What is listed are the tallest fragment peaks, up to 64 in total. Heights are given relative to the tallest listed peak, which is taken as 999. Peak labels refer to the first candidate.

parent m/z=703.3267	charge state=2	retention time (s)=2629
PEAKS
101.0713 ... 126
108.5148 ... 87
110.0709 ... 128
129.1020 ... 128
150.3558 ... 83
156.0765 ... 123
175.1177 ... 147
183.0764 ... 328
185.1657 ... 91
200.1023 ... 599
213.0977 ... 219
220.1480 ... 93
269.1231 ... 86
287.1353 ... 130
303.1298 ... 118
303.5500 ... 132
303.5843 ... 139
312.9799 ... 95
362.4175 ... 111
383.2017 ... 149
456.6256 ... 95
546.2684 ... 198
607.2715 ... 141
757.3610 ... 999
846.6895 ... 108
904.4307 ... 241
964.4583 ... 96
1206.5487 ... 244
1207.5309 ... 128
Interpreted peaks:
- imm. Q, 101.0713
- imm. H, 110.0709
- y1, 156.0765
- b2-NH3, 183.0764
- b2, 200.1023
- y2, 213.0977
- b3-H2O, 269.1231
- b3, 287.1353
- int SQS, 303.1298
- y4, 383.2017
- y5, 546.2684
- y7, 757.3610
- y8, 904.4307
- y11, 1206.5487
Match: AQSQSFPNYGLGH
Probability: 99%
Close rivals: nothing close
Modified residues: none
Chemical formula: C62H88N18O20
Calculated monoisotopic mass: 1404.6422 Da
Share of listed intensity explained: 69%
Organism: Bos taurus
Cleavage: one end was not made by the enzyme
Residues the ladder does not order: A1-Q2, Q4-S5, P7-N8, G10-L11

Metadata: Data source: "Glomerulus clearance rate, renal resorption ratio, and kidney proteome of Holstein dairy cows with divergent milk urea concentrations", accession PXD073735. The sample was sourced from Bos taurus. Sample conditions: strain: German Holstein; material: kidney cortex and medulla; medium: total mixed ration, 15% crude protein. Protein digestion was performed with trypsin. The data come from Q Exactive HF.